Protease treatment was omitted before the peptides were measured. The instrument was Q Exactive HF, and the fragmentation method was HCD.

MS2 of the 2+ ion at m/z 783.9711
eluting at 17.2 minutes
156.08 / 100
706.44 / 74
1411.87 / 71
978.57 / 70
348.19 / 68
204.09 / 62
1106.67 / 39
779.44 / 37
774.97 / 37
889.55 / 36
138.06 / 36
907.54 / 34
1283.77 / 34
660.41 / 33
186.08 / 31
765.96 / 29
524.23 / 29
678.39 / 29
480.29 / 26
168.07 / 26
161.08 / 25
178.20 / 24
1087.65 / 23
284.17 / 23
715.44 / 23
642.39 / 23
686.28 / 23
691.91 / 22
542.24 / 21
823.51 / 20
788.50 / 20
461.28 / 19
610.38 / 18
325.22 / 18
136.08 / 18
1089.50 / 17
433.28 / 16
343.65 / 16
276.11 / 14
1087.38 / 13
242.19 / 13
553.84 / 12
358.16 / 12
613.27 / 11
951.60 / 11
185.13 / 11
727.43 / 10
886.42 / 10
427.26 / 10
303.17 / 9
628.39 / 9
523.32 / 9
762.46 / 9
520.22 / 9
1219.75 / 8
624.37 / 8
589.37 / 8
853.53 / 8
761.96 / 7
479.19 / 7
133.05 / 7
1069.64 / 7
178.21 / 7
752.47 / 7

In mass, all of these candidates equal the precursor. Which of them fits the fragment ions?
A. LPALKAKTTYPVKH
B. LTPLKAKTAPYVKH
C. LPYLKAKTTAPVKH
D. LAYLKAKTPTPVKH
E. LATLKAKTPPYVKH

Option D.

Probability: 0.99
Annotated peaks:
156.08	y1 +H
284.17	y2 +K
480.29	y4 +PV
678.39	y6 +PT
779.44	y7 +T
907.54	y8 +K
978.57	y9 +A
1106.67	y10 +K
553.84	y10++
1219.75	y11 +L
610.38	y11++
691.91	y12++ +Y
727.43	y13++ +A
185.13	b2 +LA
348.19	b3 +Y
461.28	b4 +L
589.37	b5 +K
660.41	b6 +A
788.50	b7 +K
889.55	b8 +T
1087.65	b10 +PT
1283.77	b12 +PV
642.39	b12++
1411.87	b13 +K
706.44	b13++
1069.64	b10-H2O
433.28	a4
774.97	precursor-H2O++
242.19	internal LK
325.22	internal PVK
523.32	internal PTPVK
136.08	immonium Y